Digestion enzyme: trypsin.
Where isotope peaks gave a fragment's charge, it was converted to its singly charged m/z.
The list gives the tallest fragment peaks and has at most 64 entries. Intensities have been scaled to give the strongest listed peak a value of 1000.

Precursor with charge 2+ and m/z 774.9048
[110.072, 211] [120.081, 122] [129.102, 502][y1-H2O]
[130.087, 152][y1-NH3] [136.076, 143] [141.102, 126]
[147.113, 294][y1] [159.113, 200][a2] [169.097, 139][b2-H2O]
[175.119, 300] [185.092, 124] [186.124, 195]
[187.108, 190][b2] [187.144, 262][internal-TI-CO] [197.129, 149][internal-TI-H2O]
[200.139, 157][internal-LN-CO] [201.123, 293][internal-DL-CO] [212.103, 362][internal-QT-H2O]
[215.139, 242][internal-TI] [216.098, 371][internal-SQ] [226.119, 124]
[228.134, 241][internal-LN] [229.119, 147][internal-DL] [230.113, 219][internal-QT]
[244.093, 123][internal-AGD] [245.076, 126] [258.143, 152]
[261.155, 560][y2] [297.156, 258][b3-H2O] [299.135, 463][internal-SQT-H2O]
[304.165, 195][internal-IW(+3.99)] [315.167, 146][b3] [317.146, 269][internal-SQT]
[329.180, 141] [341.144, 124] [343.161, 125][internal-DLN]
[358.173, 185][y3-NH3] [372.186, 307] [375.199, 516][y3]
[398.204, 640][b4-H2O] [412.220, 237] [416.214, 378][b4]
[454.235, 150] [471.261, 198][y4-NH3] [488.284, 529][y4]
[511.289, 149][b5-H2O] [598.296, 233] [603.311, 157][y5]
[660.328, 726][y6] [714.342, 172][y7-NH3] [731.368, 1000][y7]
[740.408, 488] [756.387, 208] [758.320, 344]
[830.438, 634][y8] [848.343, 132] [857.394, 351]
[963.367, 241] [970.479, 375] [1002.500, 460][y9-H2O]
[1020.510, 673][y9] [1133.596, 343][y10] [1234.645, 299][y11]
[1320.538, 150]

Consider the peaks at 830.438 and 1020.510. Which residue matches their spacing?
The peaks are 190.072 apart, matching tryptophan (W) with oxidation to kynurenine with residue mass 190.074.

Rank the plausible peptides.
VSQTIW(+3.99)VAGDLNNK
How sure: 0.90
Next best: none in contention